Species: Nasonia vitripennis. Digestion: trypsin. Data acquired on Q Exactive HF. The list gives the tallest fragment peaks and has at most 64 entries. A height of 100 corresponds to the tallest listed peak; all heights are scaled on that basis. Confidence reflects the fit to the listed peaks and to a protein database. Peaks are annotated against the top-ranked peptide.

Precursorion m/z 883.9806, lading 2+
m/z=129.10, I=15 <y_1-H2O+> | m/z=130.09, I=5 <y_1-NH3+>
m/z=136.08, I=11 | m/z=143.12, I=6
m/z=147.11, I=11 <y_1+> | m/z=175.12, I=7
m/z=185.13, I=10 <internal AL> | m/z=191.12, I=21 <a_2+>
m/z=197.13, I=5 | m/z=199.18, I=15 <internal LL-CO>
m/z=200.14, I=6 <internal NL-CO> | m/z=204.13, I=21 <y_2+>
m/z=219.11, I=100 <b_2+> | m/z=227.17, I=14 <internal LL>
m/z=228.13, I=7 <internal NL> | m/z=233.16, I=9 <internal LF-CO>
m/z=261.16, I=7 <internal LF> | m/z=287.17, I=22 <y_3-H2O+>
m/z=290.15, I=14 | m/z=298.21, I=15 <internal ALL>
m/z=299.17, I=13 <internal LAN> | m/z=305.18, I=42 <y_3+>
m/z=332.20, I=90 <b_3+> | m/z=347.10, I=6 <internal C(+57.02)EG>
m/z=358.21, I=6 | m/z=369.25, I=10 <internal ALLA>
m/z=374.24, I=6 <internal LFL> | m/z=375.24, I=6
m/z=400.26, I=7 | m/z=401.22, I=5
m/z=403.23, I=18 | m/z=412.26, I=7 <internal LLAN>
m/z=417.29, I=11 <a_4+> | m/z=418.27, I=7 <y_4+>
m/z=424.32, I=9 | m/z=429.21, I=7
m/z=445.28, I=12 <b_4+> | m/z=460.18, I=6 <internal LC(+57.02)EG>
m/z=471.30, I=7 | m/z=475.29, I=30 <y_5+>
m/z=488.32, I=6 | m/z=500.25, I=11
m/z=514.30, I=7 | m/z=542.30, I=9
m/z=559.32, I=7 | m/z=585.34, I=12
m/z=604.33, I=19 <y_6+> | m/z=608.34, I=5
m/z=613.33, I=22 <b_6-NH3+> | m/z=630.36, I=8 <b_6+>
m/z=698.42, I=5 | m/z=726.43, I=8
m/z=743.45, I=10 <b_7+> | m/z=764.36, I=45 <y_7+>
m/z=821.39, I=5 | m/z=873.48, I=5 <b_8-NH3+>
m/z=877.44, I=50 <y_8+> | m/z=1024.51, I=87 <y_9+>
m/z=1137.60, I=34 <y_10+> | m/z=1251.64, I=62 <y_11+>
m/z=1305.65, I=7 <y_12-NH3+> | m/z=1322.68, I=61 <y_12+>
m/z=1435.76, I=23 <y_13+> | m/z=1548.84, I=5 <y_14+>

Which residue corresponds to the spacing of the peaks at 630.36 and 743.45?
The gap amounts to 113.09; the matching residue is leucine or isoleucine (L/I) at residue mass 113.08.

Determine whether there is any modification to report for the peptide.
Yes. The peptide carries the following: carbamidomethylation on C10.

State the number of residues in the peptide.
It has 16 residues.

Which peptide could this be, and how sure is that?
FALLANLFLC(+57.02)EGITGK (prob. 99%)